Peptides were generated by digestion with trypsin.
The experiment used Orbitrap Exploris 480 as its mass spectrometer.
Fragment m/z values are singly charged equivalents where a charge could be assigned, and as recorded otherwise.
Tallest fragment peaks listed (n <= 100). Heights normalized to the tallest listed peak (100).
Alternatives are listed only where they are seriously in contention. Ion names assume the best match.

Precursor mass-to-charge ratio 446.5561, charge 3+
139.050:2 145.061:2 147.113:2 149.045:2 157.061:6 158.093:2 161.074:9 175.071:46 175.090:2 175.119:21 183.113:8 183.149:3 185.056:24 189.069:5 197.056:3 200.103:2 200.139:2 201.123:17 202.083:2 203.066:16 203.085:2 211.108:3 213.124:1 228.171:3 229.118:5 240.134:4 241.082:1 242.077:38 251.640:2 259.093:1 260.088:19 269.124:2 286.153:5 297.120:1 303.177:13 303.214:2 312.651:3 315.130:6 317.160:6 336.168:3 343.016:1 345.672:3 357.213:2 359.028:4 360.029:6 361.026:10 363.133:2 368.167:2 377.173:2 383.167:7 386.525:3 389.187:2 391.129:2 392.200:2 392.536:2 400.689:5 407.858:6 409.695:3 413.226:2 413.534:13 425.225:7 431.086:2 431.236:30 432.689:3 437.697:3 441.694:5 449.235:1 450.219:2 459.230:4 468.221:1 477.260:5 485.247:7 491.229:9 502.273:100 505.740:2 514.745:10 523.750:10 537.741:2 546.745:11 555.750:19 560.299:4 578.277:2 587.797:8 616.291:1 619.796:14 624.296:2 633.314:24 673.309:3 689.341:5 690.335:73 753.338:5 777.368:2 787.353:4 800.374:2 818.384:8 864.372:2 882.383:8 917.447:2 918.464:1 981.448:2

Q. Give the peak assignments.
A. 175.119 (y1 +R) | 303.214 (y2 +K) | 477.260 (y3 +C(+71.04)) | 624.296 (y4 +M(+15.99)) | 312.651 (y4^2+) | 753.338 (y5 +E) | 377.173 (y5^2+) | 882.383 (y6 +E) | 441.694 (y6^2+) | 981.448 (y7 +V) | 491.229 (y7^2+) | 555.750 (y8^2+ +E) | 619.796 (y9^2+ +K) | 413.534 (y9^3+) | 228.171 (b2 +VK) | 357.213 (b3 +E) | 158.093 (y1-NH3) | 560.299 (y4-CH4SO) | 689.341 (y5-CH4SO) | 368.167 (y5-H2O^2+) | 818.384 (y6-CH4SO) | 864.372 (y6-H2O) | 409.695 (y6-CH4SO^2+) | 432.689 (y6-H2O^2+) | 917.447 (y7-CH4SO) | 459.230 (y7-CH4SO^2+) | 523.750 (y8-CH4SO^2+) | 546.745 (y8-H2O^2+) | 587.797 (y9-CH4SO^2+) | 425.225 (precursor-CH4SO^3+)

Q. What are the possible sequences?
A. VKEVEEM(+15.99)C(+71.04)KR - probable